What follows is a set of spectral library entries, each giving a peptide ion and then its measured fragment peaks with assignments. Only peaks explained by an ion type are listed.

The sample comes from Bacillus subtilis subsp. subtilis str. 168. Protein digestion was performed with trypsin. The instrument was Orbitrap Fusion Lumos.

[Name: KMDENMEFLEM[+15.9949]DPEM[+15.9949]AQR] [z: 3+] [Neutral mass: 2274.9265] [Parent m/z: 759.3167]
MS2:
120.081 20 imm. F
175.119 25 y1
374.177 63 y6^2
374.215 14 y3
392.113 12 EM[+15.9949]D internal
650.294 23 y5
683.347 35 y6-CH4SO
737.983 15 prec-CH4SO^3
738.318 24 prec-CH4SO^3 iso1
747.345 100 y6
862.373 36 y7
878.338 34 b7
1009.409 40 y8
1025.406 27 b8
1074.455 17 y9-CH4SO
1138.498 15 b9
1139.496 18 b9 iso1
1267.530 14 b10
$$$$
ID confidence: confident

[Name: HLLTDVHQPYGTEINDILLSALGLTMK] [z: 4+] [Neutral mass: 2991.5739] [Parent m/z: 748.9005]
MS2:
230.077 11 ND internal
251.151 13 b2
272.160 13 LSA internal
278.154 9 y2
314.209 9 LLS internal
379.201 21 y3
492.285 16 y4
549.307 51 y5
611.964 28 b16^3
612.298 43 b16^3 iso1
649.659 20 b17^3
662.391 35 y6
672.839 14 b12-H2O^2
687.354 16 b18^3
687.689 34 b18^3 iso1
725.049 26 b19^3
733.428 22 y7
744.647 16 prec-NH3^4
746.365 54 b13^2
802.906 40 b14^2
820.460 67 y8
834.440 17 b23^3
908.935 11 b16-NH3^2
917.441 100 b16^2
933.544 68 y9
973.983 69 b17^2
1030.525 48 b18^2
1046.627 26 y10
$$$$
ID confidence: confident

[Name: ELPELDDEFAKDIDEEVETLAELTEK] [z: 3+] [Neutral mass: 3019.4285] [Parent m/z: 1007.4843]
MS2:
199.108 10 PE-CO internal
215.139 57 a2
227.103 29 PE internal
243.134 21 b2
258.145 6 y2-H2O
276.155 6 y2
340.187 10 b3
358.161 5 ELD internal
374.120 7 DEE internal
377.204 31 y3
451.219 5 b4-H2O
455.214 17 PELD internal
469.230 6 b4
490.288 24 y4
557.803 5 y10-H2O^2
570.241 9 PELDD internal
582.313 6 b5
619.331 32 y5
690.368 70 y6
699.283 8 PELDDE internal
758.363 5 b13^2
803.452 27 y7
871.392 6 b15-H2O^2
880.400 6 b15^2
904.499 55 y8
926.775 100 y24^3
931.468 7 y16^2
944.922 11 b16^2
945.423 20 b16^2 iso1
985.450 5 b17-H2O^2
994.455 17 b17^2
994.958 22 b17^2 iso1
1001.482 14 prec-H2O^3
1001.815 32 prec-NH3^3
1015.532 6 y9-H2O
1033.542 87 y9
1040.521 5 y18^2
1058.977 11 b18^2
1059.479 22 b18^2 iso1
1100.496 6 b19-H2O^2
1109.500 15 b19^2
1132.611 34 y10
1154.050 7 y20-NH3^2
1157.036 9 b20-H2O^2
1157.539 20 b20-NH3^2
1159.514 6 b10
1162.553 13 y20^2
1166.042 11 b20^2
1201.562 10 b21^2
1220.072 19 y21^2
1261.653 20 y11
1276.611 17 y22^2
1322.625 9 b23^2
1341.135 8 y23^2
1381.155 8 y24-NH3^2
1389.658 54 y24^2
1402.635 5 b12
1497.712 9 b13-H2O
1505.723 16 y13
1515.717 5 b13
1630.744 5 b14
1871.820 5 b16-NH3
$$$$
ID confidence: confident

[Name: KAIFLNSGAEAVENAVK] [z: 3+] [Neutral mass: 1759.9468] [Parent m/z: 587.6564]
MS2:
120.081 7 imm. F
129.102 16 y1-H2O
147.113 12 y1
157.133 17 AI-CO internal
185.128 8 AI internal
201.087 8 AE internal
246.181 8 y2
313.224 14 b3
315.129 5 ENA internal
330.190 8 y6^2
332.197 6 AIF internal
365.708 14 y7^2
378.724 14 b7-H2O^2
387.729 7 b7^2
407.235 15 b8-H2O^2
430.230 11 y8^2
431.261 17 y4
451.759 10 b9^2
460.292 19 b4
465.750 6 y9^2
507.276 6 b10-H2O^2
516.280 25 b10^2
551.798 21 b11^2
560.304 81 y5
573.376 22 b5
581.979 5 prec-NH3^3
601.331 5 b12^2
601.834 8 b12^2 iso1
659.373 83 y6
687.420 12 b6
713.387 11 y7-NH3
730.410 100 y7
758.392 9 b15^2
774.452 8 b7
807.930 8 b16^2
831.473 36 b8
841.445 6 y8-H2O
859.452 46 y8
885.482 9 b9-NH3
902.510 38 b9
987.512 8 y10
988.512 9 y10 iso1
1031.552 31 b10
1102.591 16 b11
$$$$
ID confidence: confident

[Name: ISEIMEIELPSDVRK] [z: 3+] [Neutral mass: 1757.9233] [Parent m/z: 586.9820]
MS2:
129.102 3 y1-H2O
173.128 31 a2
183.113 8 b2-H2O
201.123 35 b2
215.139 11 EI-CO internal
217.082 10 SE internal
233.095 5 ME-CO internal
243.134 11 EI internal
261.091 11 ME internal
312.156 24 b3-H2O
330.166 29 b3
351.201 25 y6^2
372.176 5 EIE internal
374.174 8 EIM internal
402.283 17 y3
415.254 7 a4
443.251 6 b4
503.217 10 EIME internal
520.276 5 y13^3
528.803 20 y9^2
580.980 6 prec-H2O^3
593.327 14 y10^2
604.342 9 y5
658.848 55 y11^2
685.324 5 b6-H2O
701.395 98 y6
703.334 10 b6
715.390 34 y12^2
779.912 73 y13^2
814.421 7 y14-H2O^2
814.479 27 y7
823.428 100 y14^2
943.521 18 y8
945.460 10 b8
1056.602 15 y9
1185.648 10 y10
1316.690 7 y11
$$$$
ID confidence: confident